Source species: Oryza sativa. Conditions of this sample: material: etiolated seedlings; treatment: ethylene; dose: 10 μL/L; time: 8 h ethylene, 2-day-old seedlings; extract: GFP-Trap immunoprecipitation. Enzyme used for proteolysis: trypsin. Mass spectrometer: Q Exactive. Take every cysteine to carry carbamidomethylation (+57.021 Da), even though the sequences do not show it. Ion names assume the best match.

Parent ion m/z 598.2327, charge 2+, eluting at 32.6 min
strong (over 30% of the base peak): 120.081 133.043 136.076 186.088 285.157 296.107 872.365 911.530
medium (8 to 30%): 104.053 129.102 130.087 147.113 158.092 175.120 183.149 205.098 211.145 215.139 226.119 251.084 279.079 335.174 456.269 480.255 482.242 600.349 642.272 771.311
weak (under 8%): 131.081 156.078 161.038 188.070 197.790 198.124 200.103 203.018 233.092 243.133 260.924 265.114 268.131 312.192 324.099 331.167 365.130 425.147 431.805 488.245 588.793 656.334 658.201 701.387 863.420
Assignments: 104.053 -> M immonium, 120.081 -> F immonium, 129.102 -> y1-H2O, 130.087 -> y1-NH3, 133.043 -> a1, 136.076 -> Y immonium, 147.113 -> y1, 205.098 -> internal FG, 296.107 -> a2, 324.099 -> b2, 335.174 -> y3, 365.130 -> internal CFG, 425.147 -> b3, 482.242 -> y4, 642.272 -> y5, 771.311 -> y6, 872.365 -> y7
Peptide: CYTECFGMK 0.99
Modifications: only the fixed ones
Calculated mass: 1194.4508 Da
Error: +0.0 ppm
Share of listed intensity explained: 51%
Cleavages seen: 6 of 8